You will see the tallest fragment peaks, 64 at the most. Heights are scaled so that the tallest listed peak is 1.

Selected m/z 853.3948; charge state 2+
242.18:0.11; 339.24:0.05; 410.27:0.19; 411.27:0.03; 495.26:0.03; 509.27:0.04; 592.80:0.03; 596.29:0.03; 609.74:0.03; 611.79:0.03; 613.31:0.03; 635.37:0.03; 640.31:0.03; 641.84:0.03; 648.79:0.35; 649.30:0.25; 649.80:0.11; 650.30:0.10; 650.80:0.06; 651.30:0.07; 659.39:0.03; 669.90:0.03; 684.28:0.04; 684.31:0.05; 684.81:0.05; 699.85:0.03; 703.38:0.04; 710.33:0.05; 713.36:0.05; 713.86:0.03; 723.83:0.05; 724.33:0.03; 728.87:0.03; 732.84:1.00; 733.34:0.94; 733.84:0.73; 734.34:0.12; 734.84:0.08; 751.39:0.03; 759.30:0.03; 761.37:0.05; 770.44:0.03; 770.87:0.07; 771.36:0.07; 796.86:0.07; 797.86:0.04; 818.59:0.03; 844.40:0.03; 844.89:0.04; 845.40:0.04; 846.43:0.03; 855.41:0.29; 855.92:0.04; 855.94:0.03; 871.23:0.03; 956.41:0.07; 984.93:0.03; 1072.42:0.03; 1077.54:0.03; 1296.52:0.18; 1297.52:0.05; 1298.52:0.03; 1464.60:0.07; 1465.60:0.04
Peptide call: LQPAPQDSGKSC[+57.0215]GVDF (99%)
Molecular formula: C72H112N20O26S
Calculated mass: 1704.7777 Da
Precursor mass error: -1.6 ppm
Share of listed intensity explained: 36%
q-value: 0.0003
Neutral mass: 1704.775 Da
Specificity: one end was not made by the enzyme
Fragment matches: b2 (242.18); b3 (339.24); b4 (410.27); b4 isotope (411.27); b6 (635.37); y12++ (648.79); y6 (684.31); y14++ (732.84); y15++ (796.86); parent-H2O++ (844.40); y9 (956.41); y12 (1296.52); y12 isotope (1297.52); y14 (1464.60); y14 isotope (1465.60)

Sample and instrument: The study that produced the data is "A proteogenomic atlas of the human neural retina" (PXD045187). The analysed material came from Homo sapiens. Recorded for this sample: material: neural retina; clinical group: healthy (no visual impairment). Enzyme used for proteolysis: chymotrypsin. The instrument was timsTOF Pro 2. Fragments were measured at unit resolution, so match them within 0.5 m/z.